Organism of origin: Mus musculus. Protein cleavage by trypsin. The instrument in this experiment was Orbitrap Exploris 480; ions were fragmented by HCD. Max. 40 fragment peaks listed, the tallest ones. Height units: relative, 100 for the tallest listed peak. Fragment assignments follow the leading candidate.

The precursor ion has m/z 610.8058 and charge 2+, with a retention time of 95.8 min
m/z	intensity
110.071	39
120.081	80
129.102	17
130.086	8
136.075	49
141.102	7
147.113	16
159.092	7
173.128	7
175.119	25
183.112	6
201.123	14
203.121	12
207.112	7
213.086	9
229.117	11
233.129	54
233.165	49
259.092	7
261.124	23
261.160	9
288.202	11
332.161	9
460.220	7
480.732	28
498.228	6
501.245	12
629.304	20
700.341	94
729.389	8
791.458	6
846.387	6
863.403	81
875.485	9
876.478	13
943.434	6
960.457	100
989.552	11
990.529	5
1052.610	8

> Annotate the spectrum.
y1 (175.119) | y3 (501.245) | y4 (629.304) | y5 (700.341) | y6 (863.403) | y7 (960.457) | y7^2 (480.732) | b2 (261.160) | y7-NH3 (943.434) | a2 (233.165) | int(PY-CO) (233.129) | int(PY) (261.124) | int(PYA) (332.161) | int(PYAQ) (460.220) | Imm-F (120.081) | Imm-Y (136.075)

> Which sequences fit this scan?
1) LFPYAQYYR - 99%

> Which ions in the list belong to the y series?
y1, y3, y4, y5, y6 and y7.

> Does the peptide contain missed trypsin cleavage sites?
The peptide contains none.

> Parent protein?
DNA primase small subunit (Prim1, P20664), residues 20 to 28.

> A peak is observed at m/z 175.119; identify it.
That's y1 at m/z 175.119, in other words the last residue (R), charge 1+.